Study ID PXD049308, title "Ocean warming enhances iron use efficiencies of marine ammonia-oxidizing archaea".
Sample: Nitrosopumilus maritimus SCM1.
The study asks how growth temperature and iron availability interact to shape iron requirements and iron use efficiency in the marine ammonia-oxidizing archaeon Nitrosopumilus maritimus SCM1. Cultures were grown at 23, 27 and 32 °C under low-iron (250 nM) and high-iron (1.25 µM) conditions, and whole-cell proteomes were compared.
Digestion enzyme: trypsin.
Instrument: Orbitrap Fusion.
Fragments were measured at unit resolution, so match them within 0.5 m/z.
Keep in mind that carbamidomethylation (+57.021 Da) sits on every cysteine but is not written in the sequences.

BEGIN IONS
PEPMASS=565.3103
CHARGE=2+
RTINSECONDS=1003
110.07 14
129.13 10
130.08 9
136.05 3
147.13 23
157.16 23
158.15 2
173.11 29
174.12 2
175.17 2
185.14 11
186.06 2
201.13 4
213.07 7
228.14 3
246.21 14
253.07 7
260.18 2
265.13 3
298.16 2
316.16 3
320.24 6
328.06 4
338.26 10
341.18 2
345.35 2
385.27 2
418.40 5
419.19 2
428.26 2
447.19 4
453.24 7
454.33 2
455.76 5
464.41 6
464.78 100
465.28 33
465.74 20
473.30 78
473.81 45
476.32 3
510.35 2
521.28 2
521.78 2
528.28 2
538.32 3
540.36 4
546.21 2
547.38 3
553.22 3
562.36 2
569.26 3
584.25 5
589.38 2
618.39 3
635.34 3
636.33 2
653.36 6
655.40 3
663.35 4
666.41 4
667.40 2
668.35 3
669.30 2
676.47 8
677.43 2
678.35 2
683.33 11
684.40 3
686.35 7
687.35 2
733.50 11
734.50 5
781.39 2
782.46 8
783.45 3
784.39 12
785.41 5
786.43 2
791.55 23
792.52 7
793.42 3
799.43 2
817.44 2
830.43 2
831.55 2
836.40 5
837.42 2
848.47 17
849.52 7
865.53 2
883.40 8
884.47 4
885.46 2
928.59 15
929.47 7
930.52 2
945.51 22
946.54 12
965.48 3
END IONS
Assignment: ALPDDTVSAIK
Match confidence: 0.99
Mods: none
Calculated monoisotopic mass: 1128.6027 Da
Error: +3.0 ppm
Bonds covered: 8 of 10
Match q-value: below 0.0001
Taxon: Nitrosopumilus maritimus
Measured neutral mass: 1128.606 Da
Fragment ions:
* 129.13 = y1-H2O
* 147.13 = y1
* 157.16 = a2
* 185.14 = b2
* 260.18 = y2
* 418.40 = y4
* 473.30 = y9^2
* 618.39 = y6
* 733.50 = y7
* 734.50 = y7 iso1
* 781.39 = b8-H2O
* 799.43 = b8
* 830.43 = y8-H2O
* 831.55 = y8-H2O iso1
* 848.47 = y8
* 849.52 = y8 iso1
* 945.51 = y9
* 946.54 = y9 iso1
* 965.48 = b10-H2O